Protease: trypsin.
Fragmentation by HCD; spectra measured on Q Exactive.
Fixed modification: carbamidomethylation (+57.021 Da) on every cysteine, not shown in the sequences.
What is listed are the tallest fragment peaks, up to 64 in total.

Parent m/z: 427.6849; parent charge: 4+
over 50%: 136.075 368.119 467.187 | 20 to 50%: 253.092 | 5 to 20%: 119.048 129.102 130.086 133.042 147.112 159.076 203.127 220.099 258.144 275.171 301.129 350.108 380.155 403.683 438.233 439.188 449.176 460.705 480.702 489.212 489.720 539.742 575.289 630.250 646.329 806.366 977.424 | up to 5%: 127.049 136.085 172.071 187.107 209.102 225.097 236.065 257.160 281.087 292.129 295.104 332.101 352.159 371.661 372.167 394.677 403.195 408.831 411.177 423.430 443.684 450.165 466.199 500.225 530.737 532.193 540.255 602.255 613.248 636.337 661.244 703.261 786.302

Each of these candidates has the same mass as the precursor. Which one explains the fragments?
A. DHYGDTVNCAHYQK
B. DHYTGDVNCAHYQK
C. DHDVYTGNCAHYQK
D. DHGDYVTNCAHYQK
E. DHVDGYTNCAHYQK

Option C.

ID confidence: 0.99
Labelled peaks: 136.075 is imm. Y | 368.119 is b3 | 467.187 is b4 | 253.092 is b2 | 129.102 is y1-H2O | 438.233 is y3 | 806.366 is y6 | 350.108 is b3-H2O | 575.289 is y4 | 147.112 is y1 | 130.086 is y1-NH3 | 630.250 is b5 | 489.212 is y8²⁺ | 646.329 is y5 | 539.742 is y9²⁺ | 301.129 is internal HY | 977.424 is y8 | 403.683 is y6²⁺ | 275.171 is y2 | 449.176 is b4-H2O | 480.702 is y8-NH3²⁺ | 133.042 is imm. C(cam) | 258.144 is y2-NH3 | 159.076 is internal TG | 460.705 is y7²⁺ | 209.102 is internal AH | 423.430 is prec-NH3⁴⁺ | 257.160 is y2-H2O | 372.167 is internal AHY | 172.071 is internal GN | 292.129 is internal YQ | 225.097 is a2 | 530.737 is y9-H2O²⁺ | 602.255 is a5 | 532.193 is internal CAHY | 332.101 is internal GNC | 127.049 is b2²⁺ | 500.225 is internal AHYQ | 352.159 is internal HDV